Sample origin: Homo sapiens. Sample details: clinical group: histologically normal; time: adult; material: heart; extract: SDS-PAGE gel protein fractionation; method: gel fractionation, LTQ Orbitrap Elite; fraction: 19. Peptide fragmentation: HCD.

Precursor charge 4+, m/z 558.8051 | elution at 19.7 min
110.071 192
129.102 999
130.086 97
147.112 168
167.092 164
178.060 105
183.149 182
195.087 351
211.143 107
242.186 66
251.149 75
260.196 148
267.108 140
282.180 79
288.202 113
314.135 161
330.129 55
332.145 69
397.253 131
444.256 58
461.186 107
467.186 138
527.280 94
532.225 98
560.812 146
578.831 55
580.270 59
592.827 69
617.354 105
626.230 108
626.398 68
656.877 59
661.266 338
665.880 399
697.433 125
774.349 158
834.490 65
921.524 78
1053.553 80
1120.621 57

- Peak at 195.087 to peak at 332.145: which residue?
  gap=137.058; residue=histidine (H); residue mass=137.059

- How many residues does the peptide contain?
  Peptide length = 20 residues.

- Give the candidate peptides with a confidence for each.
    GHHEAEIKPLAQSHATKHKI: 0.99

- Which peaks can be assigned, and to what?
  110.071 [immonium H] | 167.092 [a(2)] | 183.149 [int. PL-CO] | 195.087 [b(2)] | 211.143 [int. PL] | 242.186 [y(2)-H2O] | 260.196 [y(2)] | 267.108 [int. HE] | 282.180 [int. PLA] | 314.135 [b(3)-H2O] | 330.129 [int. EAE] | 332.145 [b(3)] | 397.253 [y(3)] | 444.256 [y(12)+++] | 461.186 [b(4)] | 467.186 [int. HEAE] | 532.225 [b(5)] | 560.812 [y(10)++] | 617.354 [y(11)++] | 626.398 [y(5)] | 656.877 [y(12)-H2O++] | 661.266 [b(6)] | 665.880 [y(12)++] | 697.433 [y(6)] | 774.349 [b(7)] | 834.490 [y(7)] | 921.524 [y(8)] | 1120.621 [y(10)]

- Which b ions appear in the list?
  b2, b3, b4, b5, b6 and b7.

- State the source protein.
  Myoglobin (MB, P02144), residues 81 to 100.